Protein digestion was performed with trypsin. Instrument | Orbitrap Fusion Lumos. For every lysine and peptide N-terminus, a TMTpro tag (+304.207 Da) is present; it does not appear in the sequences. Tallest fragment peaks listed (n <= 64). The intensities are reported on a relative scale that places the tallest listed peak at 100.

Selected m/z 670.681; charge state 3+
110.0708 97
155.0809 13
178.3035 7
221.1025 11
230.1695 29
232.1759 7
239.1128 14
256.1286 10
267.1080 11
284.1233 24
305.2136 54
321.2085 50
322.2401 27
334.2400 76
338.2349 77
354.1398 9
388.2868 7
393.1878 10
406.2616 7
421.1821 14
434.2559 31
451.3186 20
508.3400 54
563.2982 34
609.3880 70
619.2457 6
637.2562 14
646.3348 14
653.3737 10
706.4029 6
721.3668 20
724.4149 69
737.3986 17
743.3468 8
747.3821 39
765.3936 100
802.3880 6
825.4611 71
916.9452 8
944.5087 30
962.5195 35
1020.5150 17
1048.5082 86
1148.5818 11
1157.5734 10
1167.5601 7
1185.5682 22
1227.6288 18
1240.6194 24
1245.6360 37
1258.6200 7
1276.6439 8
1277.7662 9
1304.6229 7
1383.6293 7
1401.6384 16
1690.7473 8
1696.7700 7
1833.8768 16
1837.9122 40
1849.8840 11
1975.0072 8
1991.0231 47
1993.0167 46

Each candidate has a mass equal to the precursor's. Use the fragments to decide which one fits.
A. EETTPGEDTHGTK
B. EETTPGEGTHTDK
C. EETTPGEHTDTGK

Choice C, EETTPGEHTDTGK.

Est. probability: 99%
Peak identities:
- imm(H), 110.0708
- int(PG), 155.0809
- int(HT-H2O), 221.1025
- int(HT), 239.1128
- int(TPG), 256.1286
- int(EH), 267.1080
- int(PGE), 284.1233
- intact tag, 305.2136
- int(HTD), 354.1398
- a1, 406.2616
- int(PGEH), 421.1821
- b1, 434.2559
- y1, 451.3186
- y2, 508.3400
- b2, 563.2982
- y3, 609.3880
- int(PGEHTD), 637.2562
- b3-H2O, 646.3348
- y4-H2O, 706.4029
- y4, 724.4149
- a4, 737.3986
- b4-H2O, 747.3821
- b4, 765.3936
- y5, 825.4611
- y6-H2O, 944.5087
- y6, 962.5195
- a7, 1020.5150
- b7, 1048.5082
- y8, 1148.5818
- a8, 1157.5734
- b8-H2O, 1167.5601
- b8, 1185.5682
- y9-H2O, 1227.6288
- y9, 1245.6360
- b10-H2O, 1383.6293
- b10, 1401.6384